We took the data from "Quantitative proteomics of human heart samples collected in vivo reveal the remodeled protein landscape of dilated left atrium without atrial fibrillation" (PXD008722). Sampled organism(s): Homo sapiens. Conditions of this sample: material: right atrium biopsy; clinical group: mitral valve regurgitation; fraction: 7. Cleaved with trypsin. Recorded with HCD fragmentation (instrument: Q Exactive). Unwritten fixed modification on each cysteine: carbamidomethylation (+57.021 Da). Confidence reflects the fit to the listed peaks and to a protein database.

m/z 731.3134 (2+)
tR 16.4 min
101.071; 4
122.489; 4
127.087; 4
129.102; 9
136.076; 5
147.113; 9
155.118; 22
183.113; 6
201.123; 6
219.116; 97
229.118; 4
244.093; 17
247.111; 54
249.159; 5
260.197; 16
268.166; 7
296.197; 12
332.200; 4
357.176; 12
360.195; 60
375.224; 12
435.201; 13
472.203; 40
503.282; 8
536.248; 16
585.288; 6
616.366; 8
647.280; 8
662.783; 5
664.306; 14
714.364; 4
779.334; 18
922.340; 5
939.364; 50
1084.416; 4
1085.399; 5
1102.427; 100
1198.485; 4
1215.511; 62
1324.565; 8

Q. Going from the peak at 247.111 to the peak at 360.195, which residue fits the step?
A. The gap comes to 113.084. The residue that fits is leucine or isoleucine (L/I), residue mass 113.084.

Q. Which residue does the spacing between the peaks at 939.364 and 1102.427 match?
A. A difference of 163.063 is observed; it matches tyrosine (Y), residue mass 163.063.

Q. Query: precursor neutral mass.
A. 1460.612 Da, from (m/z − 1.00728) × 2.

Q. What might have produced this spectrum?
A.
#1 M[Oxidation]VIYCDQTCQK	very strong

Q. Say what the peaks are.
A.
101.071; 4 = imm. Q
122.489; 4 = unknown
127.087; 4 = unknown
129.102; 9 = y1-18
136.076; 5 = imm. Y
147.113; 9 = y1
155.118; 22 = unknown
183.113; 6 = b2-64
201.123; 6 = unknown
219.116; 97 = a2
229.118; 4 = unknown
244.093; 17 = int. DQ
247.111; 54 = b2
249.159; 5 = unknown
260.197; 16 = unknown
268.166; 7 = unknown
296.197; 12 = b3-64
332.200; 4 = a3
357.176; 12 = unknown
360.195; 60 = b3
375.224; 12 = unknown
435.201; 13 = y3
472.203; 40 = unknown
503.282; 8 = unknown
536.248; 16 = y4
585.288; 6 = unknown
616.366; 8 = unknown
647.280; 8 = y5-17
662.783; 5 = unknown
664.306; 14 = y5
714.364; 4 = unknown
779.334; 18 = y6
922.340; 5 = y7-17
939.364; 50 = y7
1084.416; 4 = y8-18
1085.399; 5 = y8-17
1102.427; 100 = y8
1198.485; 4 = y9-17
1215.511; 62 = y9
1324.565; 8 = unknown

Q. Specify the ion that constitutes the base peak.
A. m/z 1102.427: y8, the last 8 residues (YCDQTCQK), charge 1+.

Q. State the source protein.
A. Ankyrin repeat and MYND domain-containing protein 2 (ANKMY2, Q8IV38), residues 337 to 347.

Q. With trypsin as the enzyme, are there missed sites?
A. There are none.